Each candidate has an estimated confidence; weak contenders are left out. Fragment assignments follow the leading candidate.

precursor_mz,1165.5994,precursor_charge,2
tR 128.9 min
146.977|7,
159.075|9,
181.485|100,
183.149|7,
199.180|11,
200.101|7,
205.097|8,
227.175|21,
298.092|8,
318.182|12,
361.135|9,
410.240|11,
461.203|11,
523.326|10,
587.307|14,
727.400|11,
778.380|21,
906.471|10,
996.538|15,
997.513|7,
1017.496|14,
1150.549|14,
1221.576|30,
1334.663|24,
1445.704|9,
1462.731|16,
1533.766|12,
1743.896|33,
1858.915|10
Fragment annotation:
205.097	y1+
318.182	y2+
778.380	y6+
906.471	y7+
1150.549	y9+
1221.576	y10+
1334.663	y11+
1462.731	y12+
1533.766	y13+
1743.896	y15+
1858.915	y16+
227.175	b2+
587.307	b6+
996.538	b10+
1445.704	y12-NH3+
199.180	a2+
159.075	internal AS
200.101	internal AQ
361.135	internal ASSD
410.240	internal PLAQ
461.203	internal PYAE
523.326	internal PLAQI
Interpretation: LLASSDPLAQIAEDKPYAELW
How sure: confident, 99%
Mods: none
Mass error: +0.0 ppm
Matched intensity: 67%
Backbone bonds with an ion: 12 of 20
Species: Homo sapiens
Neutral mass: 2329.184 Da
Cleavage: one end was not made by the enzyme
Order not shown by the fragments: A3-S5, P7-L8, E13-D14, P16-E19

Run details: Sample: Homo sapiens. The sample: strain: HEK293T; material: cells; genotype: overexpression of FLAG-tagged LARS; extract: anti-FLAG affinity purification, in-gel digest of LARS band. Proteins were subjected to digestion with trypsin. The spectra were recorded on Orbitrap Eclipse.